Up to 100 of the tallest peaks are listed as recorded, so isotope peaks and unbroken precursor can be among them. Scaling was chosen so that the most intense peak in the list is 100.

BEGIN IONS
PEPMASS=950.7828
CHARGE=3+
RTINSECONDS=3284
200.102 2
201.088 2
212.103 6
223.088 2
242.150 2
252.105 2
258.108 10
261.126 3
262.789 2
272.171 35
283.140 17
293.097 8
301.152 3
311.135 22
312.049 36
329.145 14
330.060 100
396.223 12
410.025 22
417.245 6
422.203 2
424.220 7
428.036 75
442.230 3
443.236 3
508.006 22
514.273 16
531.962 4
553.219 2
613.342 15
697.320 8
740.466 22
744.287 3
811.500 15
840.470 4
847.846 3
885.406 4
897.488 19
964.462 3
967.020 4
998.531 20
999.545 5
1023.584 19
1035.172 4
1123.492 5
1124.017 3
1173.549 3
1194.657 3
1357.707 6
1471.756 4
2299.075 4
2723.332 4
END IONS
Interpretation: EAGAIVC[Carbamidomethyl]DFTGGHNYM[Oxidation]LTGNIVAGNPR (90%)
Modified residues: carbamidomethylation on C7 and oxidation on M16 | Chemical formula: C121H188N36O40S2 | Monoisotopic mass: 2849.3225 Da | Error: +1.4 ppm | Bond coverage: 11 of 26 | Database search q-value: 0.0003 | Precursor neutral mass: 2849.327 Da
Peak annotations:
272.171  y2+
443.236  y4+
514.273  y5+
613.342  y6+
840.470  y8+
897.488  y9+
998.531  y10+
201.088  b2+
258.108  b3+
329.145  b4+
442.230  b5+
1194.657  y12-CH4SO+
1471.756  y14-CH4SO+
311.135  b4-H2O+
424.220  b5-H2O+
301.152  a4+
200.102  internal AGA
242.150  internal GAI

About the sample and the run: Proteins were subjected to digestion with trypsin.